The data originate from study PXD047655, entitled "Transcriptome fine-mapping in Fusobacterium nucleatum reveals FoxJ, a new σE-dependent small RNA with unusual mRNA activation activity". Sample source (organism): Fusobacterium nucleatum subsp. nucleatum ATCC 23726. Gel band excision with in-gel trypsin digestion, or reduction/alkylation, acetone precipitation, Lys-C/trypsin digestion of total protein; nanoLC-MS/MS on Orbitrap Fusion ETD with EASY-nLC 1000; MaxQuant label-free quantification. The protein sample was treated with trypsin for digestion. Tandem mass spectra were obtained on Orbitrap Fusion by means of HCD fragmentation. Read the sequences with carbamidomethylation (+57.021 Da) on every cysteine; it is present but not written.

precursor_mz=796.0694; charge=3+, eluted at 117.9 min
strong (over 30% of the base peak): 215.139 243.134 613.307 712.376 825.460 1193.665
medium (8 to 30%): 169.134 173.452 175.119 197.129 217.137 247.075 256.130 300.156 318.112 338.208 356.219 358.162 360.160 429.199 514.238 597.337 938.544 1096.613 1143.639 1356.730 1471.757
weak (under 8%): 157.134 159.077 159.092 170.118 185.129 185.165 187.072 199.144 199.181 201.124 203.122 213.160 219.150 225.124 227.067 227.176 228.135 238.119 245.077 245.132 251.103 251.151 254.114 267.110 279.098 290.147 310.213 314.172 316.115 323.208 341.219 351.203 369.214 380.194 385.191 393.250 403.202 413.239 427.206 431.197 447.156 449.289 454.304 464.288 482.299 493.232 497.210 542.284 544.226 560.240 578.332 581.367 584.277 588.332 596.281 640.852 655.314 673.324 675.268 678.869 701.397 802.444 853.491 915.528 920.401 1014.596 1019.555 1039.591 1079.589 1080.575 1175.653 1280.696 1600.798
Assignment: EILMDALEDYPGTILVVSHDR (0.99)
Mods: none; Molecular formula: C105H168N26O35S; Mass error: -0.9 ppm; Source protein: ABC transporter, ATP-binding protein (uup, D5RCY8); Taxon: Fusobacterium nucleatum; Precursor neutral mass: 2385.186 Da; Residues whose order the peaks leave open: E1-I2, M4-A6
Annotation:
ion	m/z
AL-CO internal	157.13
GT internal	159.08
y1	175.12
AL internal	185.13
LV-CO internal	185.17
DA internal	187.07
VV internal	199.14
IL-CO internal	199.18
LV internal	213.16
a2	215.14
LM-CO internal	217.14
b2-H2O	225.12
ED-H2O internal	227.07
IL internal	227.18
PGT-H2O internal	238.12
b2	243.13
ED internal	245.08
LM internal	245.13
MD internal	247.08
DY-CO internal	251.10
PGT internal	256.13
DY internal	279.10
y2	290.15
DAL internal	300.16
ALE internal	314.17
MDA internal	318.11
b3-H2O	338.21
b3	356.22
LED internal	358.16
LMD internal	360.16
PGTI internal	369.21
y3	427.21
DALE internal	429.20
LMDA internal	431.20
PGTIL internal	482.30
y4-NH3	497.21
y4	514.24
PGTILV internal	581.37
b5-H2O	584.28
y11-H2O++	588.33
y5-NH3	596.28
y11++	597.34
y5	613.31
b6-H2O	655.31
b6	673.32
y12++	678.87
y6	712.38
y7	825.46
y8	938.54
y9	1039.59
y10-NH3	1079.59
y10	1096.61
y11-H2O	1175.65
y11	1193.67
y12	1356.73
y13	1471.76
y14	1600.80